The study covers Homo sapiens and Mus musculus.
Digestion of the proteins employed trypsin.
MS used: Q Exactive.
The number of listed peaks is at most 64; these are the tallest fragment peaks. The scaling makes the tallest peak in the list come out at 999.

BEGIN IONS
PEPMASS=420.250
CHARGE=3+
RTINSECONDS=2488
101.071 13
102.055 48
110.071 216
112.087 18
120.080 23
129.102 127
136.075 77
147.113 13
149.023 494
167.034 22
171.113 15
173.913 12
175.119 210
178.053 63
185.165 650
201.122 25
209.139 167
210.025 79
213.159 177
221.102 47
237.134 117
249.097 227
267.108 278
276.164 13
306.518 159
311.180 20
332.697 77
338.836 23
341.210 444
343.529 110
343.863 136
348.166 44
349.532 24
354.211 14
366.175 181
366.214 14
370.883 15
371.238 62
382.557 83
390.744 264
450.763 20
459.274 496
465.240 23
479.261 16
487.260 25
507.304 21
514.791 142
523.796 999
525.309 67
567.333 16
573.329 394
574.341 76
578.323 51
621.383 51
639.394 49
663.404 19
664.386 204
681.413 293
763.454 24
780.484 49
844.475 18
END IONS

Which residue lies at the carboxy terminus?
Arginine (R).

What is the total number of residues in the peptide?
It has 11 residues.

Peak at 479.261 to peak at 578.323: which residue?
A residue mass of 99.068, that of valine (V), matches the observed gap of 99.062.

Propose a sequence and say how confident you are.
LVEHVPGRPVR
Certainty: very high, 99%

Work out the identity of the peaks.
immonium E 102.055, immonium H 110.071, immonium R-NH3 112.087, y1 175.119, a2 185.165, internal HV-CO 209.139, b2 213.159, internal HV 237.134, internal EH-H2O 249.097, internal EH 267.108, y8 3+ 306.518, internal PGR 311.180, y6-NH3 2+ 332.697, y6 2+ 341.210, internal VEH-H2O 348.166, y9 3+ 349.532, y3-NH3 354.211, internal VEH 366.175, y3 371.238, y10 3+ 382.557, y7 2+ 390.744, y8-NH3 2+ 450.763, y8 2+ 459.274, b4 479.261, internal PGRPV 507.304, y9-H2O 2+ 514.791, y9 2+ 523.796, y5-NH3 567.333, y10 2+ 573.329, b5 578.323, y6-NH3 664.386, y6 681.413, y7-NH3 763.454, y7 780.484